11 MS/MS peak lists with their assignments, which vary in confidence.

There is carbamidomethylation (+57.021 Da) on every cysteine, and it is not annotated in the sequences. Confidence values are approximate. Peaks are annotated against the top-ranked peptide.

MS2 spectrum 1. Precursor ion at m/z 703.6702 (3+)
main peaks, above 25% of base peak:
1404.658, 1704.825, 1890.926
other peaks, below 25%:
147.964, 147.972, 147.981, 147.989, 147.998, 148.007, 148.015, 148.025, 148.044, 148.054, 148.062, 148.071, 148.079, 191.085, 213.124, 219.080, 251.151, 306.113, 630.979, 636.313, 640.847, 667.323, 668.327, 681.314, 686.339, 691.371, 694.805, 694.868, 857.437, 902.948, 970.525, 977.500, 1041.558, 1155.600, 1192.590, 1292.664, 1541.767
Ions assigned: 640.847 = y12 2+; 691.371 = y13 2+ +T; 1541.767 = y14 +C; 1704.825 = y15 +Y; 1890.926 = y17 +SV; 630.979 = y17 3+; 219.080 = b2 +SM; 306.113 = b3 +S; 191.085 = a2
Peptide call: SMSVYCTPTR[Label:13C(6)15N(4)]PHPTGQGSK[Label:13C(6)15N(2)] 75%

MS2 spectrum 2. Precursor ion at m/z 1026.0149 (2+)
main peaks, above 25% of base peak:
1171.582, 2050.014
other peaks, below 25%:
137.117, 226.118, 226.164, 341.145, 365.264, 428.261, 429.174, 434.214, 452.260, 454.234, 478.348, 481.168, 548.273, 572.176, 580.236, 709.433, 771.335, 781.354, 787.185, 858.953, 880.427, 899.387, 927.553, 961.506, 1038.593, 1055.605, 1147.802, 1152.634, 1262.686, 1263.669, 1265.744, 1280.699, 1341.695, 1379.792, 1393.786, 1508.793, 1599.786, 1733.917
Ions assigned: 226.164 = y2 +AK[Label:13C(6)15N(2)]; 428.261 = y4 +TT; 709.433 = y7 +PIA; 1038.593 = y10 +TEV; 1152.634 = y11 +N; 1280.699 = y12 +Q; 1393.786 = y13 +L; 1508.793 = y14 +D; 1733.917 = y16 +PQ; 771.335 = b7; 899.387 = b8 +Q; 137.117 = y1-H2O; 1262.686 = y12-H2O; 1263.669 = y12-NH3; 858.953 = y16-NH3 2+; 341.145 = int. DPQ
Peptide call: AMDPQDLQNTEVPIATTAK[Label:13C(6)15N(2)] 99%
Theoretical neutral mass: 2050.0132 Da | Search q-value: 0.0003 | Source protein: Rab3 GTPase-activating protein non-catalytic subunit (RAB3GAP2, Q9H2M9)

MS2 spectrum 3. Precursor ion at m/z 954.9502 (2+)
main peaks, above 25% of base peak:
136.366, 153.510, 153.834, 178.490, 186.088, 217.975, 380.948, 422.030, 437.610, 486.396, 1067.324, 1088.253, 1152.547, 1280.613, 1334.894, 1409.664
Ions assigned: 1152.547 = y10; 1280.613 = y11 +Q; 1409.664 = y12 +E; 186.088 = b2 +NA
Peptide call: NATNVEQSFM[Oxidation]TMAAEIK[Label:13C(6)15N(2)] 45%; alternatively NATNVEQSFMTM[Oxidation]AAEIK[Label:13C(6)15N(2)] 40%
The doubt is over which residue is modified.
Source protein: Ras-related protein Rab-1A (RAB1A, P62820)

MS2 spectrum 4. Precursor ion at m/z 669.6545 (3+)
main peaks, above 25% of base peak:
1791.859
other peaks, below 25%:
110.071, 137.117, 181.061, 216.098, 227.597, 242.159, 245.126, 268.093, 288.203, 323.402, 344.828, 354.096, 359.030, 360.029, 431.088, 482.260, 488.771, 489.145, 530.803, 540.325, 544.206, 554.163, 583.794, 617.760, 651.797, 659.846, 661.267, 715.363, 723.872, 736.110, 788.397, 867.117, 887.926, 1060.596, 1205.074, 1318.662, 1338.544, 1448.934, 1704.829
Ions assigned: 242.159 = y2 +SK[Label:13C(6)15N(2)]; 540.325 = y5 +QAV; 1060.596 = y10; 530.803 = y10 2+; 659.846 = y12 2+ +EE; 723.872 = y13 2+ +Q; 788.397 = y14 2+ +E; 1704.829 = y15 +E; 1791.859 = y16 +S; 216.098 = b2 +SQ; 137.117 = y1-H2O; 715.363 = y13-NH3 2+; 887.926 = y16-NH3 2+
Peptide call: SQSEEQEEPAK[Label:13C(6)15N(2)]TDQAVSK[Label:13C(6)15N(2)] 90%
Theoretical neutral mass: 2005.9411 Da | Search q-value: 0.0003 | Source protein: Calcium-independent phospholipase A2-gamma (PNPLA8, Q9NP80)

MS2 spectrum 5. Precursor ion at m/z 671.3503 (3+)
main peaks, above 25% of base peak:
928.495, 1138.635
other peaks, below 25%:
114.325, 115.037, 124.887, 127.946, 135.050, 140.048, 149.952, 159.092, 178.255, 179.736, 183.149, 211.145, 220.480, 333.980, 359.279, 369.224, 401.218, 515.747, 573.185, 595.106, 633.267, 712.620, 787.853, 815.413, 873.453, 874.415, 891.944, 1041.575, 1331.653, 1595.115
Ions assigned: 815.413 = y7; 928.495 = y8 +L; 1041.575 = y9 +L; 1138.635 = y10 +P; 633.267 = b8; 874.415 = b10 +LQ; 183.149 = int. PL-CO; 211.145 = int. PL
Peptide call: AGGSASAMLQPLLDNQVGFK[Label:13C(6)15N(2)] 90%
Theoretical neutral mass: 2011.0288 Da | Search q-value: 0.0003 | Source protein: Proteasome subunit beta type-1 (PSMB1, P20618)

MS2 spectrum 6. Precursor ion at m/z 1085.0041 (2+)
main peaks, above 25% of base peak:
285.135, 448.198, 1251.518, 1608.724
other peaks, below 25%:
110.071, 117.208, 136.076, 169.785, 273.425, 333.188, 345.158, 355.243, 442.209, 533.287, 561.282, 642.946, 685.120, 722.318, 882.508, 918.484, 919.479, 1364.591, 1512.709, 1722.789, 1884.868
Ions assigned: 345.158 = y2 +CR[Label:13C(6)15N(4)]; 722.318 = y5 +VYD; 1251.518 = y10; 1364.591 = y11 +L; 1608.724 = y13 +PF; 1884.868 = y15 +YL; 285.135 = b2 +FH; 448.198 = b3 +Y; 561.282 = b4 +L; 918.484 = b7 +PFL; 533.287 = a4; 110.071 = immonium H; 136.076 = immonium Y
Peptide call: FHYLPFLPSTEDVYDCR[Label:13C(6)15N(4)] 90%
Theoretical neutral mass: 2167.9912 Da | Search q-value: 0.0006 | Source protein: HLA class II histocompatibility antigen, DR alpha chain (HLA-DRA, P01903)

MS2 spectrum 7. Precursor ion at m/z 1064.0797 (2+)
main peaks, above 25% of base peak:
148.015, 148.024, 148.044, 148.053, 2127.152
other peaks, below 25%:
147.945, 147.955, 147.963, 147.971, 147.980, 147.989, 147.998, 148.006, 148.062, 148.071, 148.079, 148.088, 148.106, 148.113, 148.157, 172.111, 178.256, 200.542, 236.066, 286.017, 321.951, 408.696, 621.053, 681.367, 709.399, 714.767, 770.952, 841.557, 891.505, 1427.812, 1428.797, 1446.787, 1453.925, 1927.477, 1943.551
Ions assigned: 681.367 = y6; 891.505 = y8 +PI; 1427.812 = y13; 770.952 = y14 2+ +L; 1446.787 = b13; 1428.797 = b13-H2O; 2127.152 = parent
Peptide call: SIEEQLGTEIK[Label:13C(6)15N(2)]PIPSNIDK[Label:13C(6)15N(2)] 60%

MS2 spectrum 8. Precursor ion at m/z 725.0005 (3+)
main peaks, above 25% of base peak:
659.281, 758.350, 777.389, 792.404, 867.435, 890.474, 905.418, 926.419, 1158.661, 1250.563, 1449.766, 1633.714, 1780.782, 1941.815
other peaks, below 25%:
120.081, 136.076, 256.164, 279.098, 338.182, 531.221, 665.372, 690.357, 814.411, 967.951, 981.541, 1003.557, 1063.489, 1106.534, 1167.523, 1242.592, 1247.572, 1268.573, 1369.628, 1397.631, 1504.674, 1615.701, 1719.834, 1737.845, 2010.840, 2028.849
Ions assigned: 256.164 = y2 +AR[Label:13C(6)15N(4)]; 531.221 = y4 +CD; 659.281 = y5 +Q; 758.350 = y6 +V; 905.418 = y7 +F; 1063.489 = y9 +GT; 1247.572 = y11 +PS; 926.419 = b8; 1167.523 = b11 +PSG; 1268.573 = b12 +T; 1250.563 = b12-H2O; 1397.631 = b13-H2O; 120.081 = immonium F
Peptide call: GPQLFHMDPSGTFVQCDAR[Label:13C(6)15N(4)] 90%
Theoretical neutral mass: 2171.9756 Da | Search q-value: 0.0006 | Source protein: Proteasome subunit alpha type-5 (PSMA5, P28066)

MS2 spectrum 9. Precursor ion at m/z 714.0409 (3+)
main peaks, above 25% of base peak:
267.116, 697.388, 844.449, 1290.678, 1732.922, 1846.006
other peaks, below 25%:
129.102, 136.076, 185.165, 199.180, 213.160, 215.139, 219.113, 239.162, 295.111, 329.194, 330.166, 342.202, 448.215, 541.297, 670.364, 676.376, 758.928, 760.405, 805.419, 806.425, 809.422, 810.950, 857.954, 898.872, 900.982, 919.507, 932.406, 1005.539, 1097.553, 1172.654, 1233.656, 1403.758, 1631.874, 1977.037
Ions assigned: 541.297 = y4; 697.388 = y6 +GV; 1097.553 = y10; 1233.656 = y11 +K[Label:13C(6)15N(2)]; 1290.678 = y12 +G; 1403.758 = y13 +I; 758.928 = y14 2+ +I; 1631.874 = y15 +D; 1732.922 = y16 +T; 1846.006 = y17 +I; 1977.037 = y18 +M; 295.111 = b2 +YM; 857.954 = y16-H2O 2+; 267.116 = a2; 215.139 = int. IT; 330.166 = int. ITD; 342.202 = int. DII; 136.076 = immonium Y
Peptide call: YMITDIIGK[Label:13C(6)15N(2)]DDGLGVENLR[Label:13C(6)15N(4)] 99%
Theoretical neutral mass: 2139.1001 Da | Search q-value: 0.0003 | Source protein: Acetyl-CoA carboxylase 2 (ACACB, O00763)

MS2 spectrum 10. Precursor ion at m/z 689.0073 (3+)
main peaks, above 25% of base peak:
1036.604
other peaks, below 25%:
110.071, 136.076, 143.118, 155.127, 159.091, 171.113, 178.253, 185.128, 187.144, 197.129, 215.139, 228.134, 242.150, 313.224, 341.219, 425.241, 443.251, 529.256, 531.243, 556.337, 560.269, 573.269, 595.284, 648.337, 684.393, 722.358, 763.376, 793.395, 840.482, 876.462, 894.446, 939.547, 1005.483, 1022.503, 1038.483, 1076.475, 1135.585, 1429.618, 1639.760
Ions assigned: 185.128 = y1 +R[Label:13C(6)15N(4)]; 531.243 = y5; 1076.475 = y10; 595.284 = b5; 763.376 = b7 +PA; 876.462 = b8 +I; 110.071 = immonium H
Peptide call: HSQELPAILDDTTLSGSDR[Label:13C(6)15N(4)] 90%
Theoretical neutral mass: 2063.9999 Da | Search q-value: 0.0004 | Source protein: Condensin complex subunit 1 (NCAPD2, Q15021)

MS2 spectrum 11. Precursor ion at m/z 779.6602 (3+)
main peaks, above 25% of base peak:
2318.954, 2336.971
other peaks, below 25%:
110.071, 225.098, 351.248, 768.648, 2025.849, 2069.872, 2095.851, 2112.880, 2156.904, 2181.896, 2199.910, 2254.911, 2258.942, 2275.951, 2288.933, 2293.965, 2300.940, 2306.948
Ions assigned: nothing assigned
Peptide call: unidentified

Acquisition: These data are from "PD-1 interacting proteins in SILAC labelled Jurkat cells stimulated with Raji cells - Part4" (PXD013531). Sample species: Homo sapiens. Digestion was done with trypsin. Recorded on Orbitrap Fusion Lumos. The peak lists were processed by MaxQuant, which moves fragments of known charge to their 1+ m/z.